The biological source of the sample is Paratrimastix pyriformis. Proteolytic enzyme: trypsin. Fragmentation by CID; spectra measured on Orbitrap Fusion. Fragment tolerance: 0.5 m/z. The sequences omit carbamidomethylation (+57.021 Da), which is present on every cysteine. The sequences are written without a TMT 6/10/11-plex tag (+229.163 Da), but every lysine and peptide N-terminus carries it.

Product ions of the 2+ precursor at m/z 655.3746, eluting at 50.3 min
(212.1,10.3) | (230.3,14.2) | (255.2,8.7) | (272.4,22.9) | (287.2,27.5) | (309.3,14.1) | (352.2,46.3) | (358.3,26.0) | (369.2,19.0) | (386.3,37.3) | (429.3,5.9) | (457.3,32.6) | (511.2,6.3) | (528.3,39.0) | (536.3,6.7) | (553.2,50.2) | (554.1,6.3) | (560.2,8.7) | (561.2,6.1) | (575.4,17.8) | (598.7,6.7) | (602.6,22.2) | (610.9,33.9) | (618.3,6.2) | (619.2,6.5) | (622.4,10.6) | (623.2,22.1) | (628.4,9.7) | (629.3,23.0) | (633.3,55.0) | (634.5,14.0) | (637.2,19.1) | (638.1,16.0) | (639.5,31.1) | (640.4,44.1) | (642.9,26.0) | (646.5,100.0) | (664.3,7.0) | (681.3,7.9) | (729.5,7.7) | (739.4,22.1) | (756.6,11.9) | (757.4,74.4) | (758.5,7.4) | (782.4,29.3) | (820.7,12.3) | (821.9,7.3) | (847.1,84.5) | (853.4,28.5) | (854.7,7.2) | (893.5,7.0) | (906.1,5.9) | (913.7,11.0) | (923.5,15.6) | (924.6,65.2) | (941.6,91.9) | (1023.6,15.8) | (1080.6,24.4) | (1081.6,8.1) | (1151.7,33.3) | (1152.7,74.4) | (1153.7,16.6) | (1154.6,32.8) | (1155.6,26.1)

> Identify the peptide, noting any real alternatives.
GVAATQPSPPR [0.99]

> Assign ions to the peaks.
{"prec-H2O++": 646.5, "b8": 941.6, "b6": 757.4, "y9": 924.6, "y5": 553.2, "b4": 528.3, "b2": 386.3, "b3": 457.3, "y7": 782.4, "y8": 853.4, "b1": 287.2, "a2": 358.3, "b5": 629.3, "b6-H2O": 739.4, "y3": 369.2, "y10": 1023.6, "b8-H2O": 923.5, "y2-NH3": 255.2, "y6": 681.3, "a6": 729.5, "b6 13C": 758.5, "b7": 854.7, "y6-NH3": 664.3, "y5-NH3": 536.3, "y5 13C": 554.1, "a3": 429.3}

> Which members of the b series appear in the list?
b1, b2, b3, b4, b5, b6, b7 and b8.

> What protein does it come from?
Autophagy-related protein 18 (PAPYR_7472, A0ABQ8UK71), residues 204 to 214.

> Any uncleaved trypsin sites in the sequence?
No.